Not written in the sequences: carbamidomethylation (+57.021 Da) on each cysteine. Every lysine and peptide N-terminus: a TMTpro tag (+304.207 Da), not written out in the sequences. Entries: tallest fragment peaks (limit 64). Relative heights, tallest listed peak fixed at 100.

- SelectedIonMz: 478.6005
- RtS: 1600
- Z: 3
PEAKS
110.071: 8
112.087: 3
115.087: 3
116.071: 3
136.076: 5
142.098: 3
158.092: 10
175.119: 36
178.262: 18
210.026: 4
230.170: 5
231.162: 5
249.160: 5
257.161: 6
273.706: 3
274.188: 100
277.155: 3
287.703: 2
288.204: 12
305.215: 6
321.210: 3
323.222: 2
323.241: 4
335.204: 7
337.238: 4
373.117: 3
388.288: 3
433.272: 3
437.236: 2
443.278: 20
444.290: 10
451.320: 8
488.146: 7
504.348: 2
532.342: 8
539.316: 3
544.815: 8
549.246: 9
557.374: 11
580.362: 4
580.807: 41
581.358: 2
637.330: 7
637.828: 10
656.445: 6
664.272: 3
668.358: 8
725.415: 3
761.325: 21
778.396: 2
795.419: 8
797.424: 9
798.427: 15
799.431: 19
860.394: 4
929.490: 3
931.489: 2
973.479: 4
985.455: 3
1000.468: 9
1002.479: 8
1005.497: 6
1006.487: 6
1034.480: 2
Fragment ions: y1 = 175.119, y2 = 274.188, y4 = 549.246, y5 = 664.272, y6 = 761.325, y7 = 860.394, y8 = 973.479, b1(2+) = 231.162, b2(2+) = 287.703, b3(2+) = 337.238, b5(2+) = 443.278, b7(2+) = 580.807, y1-17 = 158.092, y2-17 = 257.161, b2-17 = 557.374, b3-17 = 656.445, internal PDC = 373.117, internal PDCD = 488.146, R-17 immonium = 112.087, tag ion = 305.215
Proposed sequence: RLVPDCDVR
Reliability: 0.99
Alternative assignments: nothing close
PTMs: only the fixed ones
Formula: C54[13C]7H105N17[15N]2O18S
Calculated mass: 1432.7781 Da
Precursor error: +1.1 ppm
Cleavages seen: 7 of 8
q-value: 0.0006
Protein: Hexokinase-2 (Hk2, O08528)
Species: Mus musculus
Stretches of unproven order: C6-D7

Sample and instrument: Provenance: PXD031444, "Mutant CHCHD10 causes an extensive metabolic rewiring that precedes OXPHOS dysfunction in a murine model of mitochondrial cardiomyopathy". Source species: Mus musculus. Experimental condition: material: heart. Protein digestion was performed with trypsin. Spectra from Orbitrap Fusion Lumos, fragmentation method HCD.